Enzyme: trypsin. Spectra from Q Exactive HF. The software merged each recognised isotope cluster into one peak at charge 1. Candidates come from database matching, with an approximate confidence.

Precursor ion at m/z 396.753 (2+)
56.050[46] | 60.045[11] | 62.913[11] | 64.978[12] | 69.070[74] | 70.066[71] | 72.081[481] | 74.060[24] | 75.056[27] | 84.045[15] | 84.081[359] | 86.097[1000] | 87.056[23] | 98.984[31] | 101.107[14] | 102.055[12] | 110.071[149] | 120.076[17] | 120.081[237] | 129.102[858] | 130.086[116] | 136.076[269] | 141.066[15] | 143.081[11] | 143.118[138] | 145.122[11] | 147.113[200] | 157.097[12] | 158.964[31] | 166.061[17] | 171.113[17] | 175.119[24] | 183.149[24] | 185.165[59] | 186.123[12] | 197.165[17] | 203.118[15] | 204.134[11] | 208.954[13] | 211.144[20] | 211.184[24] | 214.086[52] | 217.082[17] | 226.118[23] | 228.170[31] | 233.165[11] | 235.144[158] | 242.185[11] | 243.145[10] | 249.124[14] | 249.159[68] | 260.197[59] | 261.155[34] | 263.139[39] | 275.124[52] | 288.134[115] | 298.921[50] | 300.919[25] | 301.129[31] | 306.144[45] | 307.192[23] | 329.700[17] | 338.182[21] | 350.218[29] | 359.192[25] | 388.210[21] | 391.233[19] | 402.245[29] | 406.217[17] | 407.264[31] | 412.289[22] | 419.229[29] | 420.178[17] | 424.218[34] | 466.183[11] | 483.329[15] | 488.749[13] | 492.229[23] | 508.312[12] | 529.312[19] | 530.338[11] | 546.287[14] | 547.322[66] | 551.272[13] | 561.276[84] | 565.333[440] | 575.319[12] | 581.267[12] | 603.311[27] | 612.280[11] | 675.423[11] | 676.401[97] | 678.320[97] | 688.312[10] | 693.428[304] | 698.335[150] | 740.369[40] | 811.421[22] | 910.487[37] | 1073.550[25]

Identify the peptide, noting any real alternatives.
  VKGTFLK (confidence 99%)

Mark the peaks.
m/z 72.081: immonium V
m/z 74.060: immonium T
m/z 84.081: immonium K-NH3
m/z 86.097: immonium L/I
m/z 101.107: immonium K
m/z 120.081: immonium F
m/z 129.102: y1-H2O
m/z 130.086: y1-NH3
m/z 147.113: y1
m/z 186.123: internal-KG
m/z 211.144: b2-NH3
m/z 228.170: b2
m/z 242.185: y2-H2O
m/z 249.124: internal-TF
m/z 260.197: y2
m/z 288.134: internal-GTF-H2O
m/z 306.144: internal-GTF
m/z 407.264: y3
m/z 419.229: internal-GTFL
m/z 508.312: y4
m/z 547.322: y5-H2O
m/z 565.333: y5
m/z 675.423: y6-H2O
m/z 676.401: y6-NH3
m/z 693.428: y6

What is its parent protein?
Neurotransmitter-gated ion-channel transmembrane domain-containing protein (NVIE_021530, A0A060HTK4), residues 112 to 118.

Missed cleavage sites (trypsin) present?
1 missed: after K2.

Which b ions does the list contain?
b2.